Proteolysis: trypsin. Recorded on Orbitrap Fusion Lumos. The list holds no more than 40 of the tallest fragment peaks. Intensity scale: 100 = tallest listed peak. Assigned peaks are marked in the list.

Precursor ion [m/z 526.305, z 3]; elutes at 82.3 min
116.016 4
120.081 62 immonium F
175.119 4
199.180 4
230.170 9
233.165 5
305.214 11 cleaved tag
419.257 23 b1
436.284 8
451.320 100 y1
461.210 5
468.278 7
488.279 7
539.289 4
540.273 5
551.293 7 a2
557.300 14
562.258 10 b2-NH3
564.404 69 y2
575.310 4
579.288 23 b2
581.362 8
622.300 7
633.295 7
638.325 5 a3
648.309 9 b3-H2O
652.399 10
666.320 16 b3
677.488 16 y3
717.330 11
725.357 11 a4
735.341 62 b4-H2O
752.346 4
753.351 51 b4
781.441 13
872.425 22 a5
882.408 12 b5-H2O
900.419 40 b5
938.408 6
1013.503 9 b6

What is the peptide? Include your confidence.
[TMTpro]-NC[Carbamidomethyl]SSFLIK[TMTpro]
How sure: 99%

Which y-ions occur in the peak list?
y1, y2 and y3.

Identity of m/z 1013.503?
The peak at m/z 1013.503 is the ion b6, which here means the first 6 residues (NCSSFL), charge 1+.

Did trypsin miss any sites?
None were missed.

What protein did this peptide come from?
Large ribosomal subunit protein eL28 (Rpl28, P41105), residues 12 to 19.